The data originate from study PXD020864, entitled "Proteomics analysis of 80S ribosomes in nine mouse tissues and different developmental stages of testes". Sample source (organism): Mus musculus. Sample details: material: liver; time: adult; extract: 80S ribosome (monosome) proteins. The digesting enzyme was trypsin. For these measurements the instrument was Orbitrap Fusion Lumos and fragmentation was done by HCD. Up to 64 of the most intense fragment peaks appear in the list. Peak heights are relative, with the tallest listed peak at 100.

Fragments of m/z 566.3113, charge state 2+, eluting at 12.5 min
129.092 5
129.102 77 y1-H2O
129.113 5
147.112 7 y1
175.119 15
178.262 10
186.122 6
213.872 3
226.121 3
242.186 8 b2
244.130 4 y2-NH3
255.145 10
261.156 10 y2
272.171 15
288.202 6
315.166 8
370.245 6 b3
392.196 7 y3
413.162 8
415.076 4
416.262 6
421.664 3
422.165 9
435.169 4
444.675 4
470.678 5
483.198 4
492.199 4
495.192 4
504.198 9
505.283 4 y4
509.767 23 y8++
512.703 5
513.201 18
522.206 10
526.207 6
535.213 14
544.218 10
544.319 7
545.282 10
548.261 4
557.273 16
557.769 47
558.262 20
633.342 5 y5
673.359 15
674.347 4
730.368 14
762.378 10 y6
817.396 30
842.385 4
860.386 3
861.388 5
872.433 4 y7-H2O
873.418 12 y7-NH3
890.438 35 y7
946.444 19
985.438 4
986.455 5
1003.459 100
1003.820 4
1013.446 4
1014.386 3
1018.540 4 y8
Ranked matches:
1) IKQEQLMNK: firm
Modifications: none | Monoisotopic mass: 1130.6118 Da | Bonds covered: 8 of 8 | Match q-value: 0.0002 | Organism: Mus musculus | Order not shown by the fragments: none